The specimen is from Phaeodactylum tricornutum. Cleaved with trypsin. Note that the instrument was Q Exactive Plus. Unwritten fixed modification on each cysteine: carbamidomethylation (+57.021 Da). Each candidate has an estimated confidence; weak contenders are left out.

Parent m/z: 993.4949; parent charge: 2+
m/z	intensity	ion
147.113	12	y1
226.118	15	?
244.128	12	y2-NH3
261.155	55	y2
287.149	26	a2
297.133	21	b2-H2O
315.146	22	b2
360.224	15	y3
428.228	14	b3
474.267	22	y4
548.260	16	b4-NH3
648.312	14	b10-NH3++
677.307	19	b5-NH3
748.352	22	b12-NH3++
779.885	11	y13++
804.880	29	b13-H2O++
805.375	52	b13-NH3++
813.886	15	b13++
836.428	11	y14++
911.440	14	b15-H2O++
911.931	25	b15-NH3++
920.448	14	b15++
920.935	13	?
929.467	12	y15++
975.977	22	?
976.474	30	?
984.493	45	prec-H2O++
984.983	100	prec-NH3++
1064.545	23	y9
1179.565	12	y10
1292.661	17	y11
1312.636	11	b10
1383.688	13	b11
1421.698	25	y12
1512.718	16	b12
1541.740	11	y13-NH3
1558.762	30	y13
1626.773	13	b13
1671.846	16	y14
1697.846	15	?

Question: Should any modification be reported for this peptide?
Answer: No, there is none to report.

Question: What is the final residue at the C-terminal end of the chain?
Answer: Lysine, i.e. K.

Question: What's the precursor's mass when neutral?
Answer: Computed: 1984.975 Da. Method: (m/z − 1.00728) × 2.

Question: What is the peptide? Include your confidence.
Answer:
* QWLHEIDRYAAENVNK	confident

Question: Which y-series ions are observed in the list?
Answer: y1, y2, y3, y4, y9, y10, y11, y12, y13, y14 and y15.

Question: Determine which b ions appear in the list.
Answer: b2, b3, b10, b11, b12, b13 and b15.

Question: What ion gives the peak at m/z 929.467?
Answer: At m/z 929.467: y15++, corresponding to the last 15 residues (WLHEIDRYAAENVNK), charge 2+.

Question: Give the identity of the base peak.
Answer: At m/z 984.983 the ion is prec-NH3++, which denotes the whole peptide after loss of ammonia.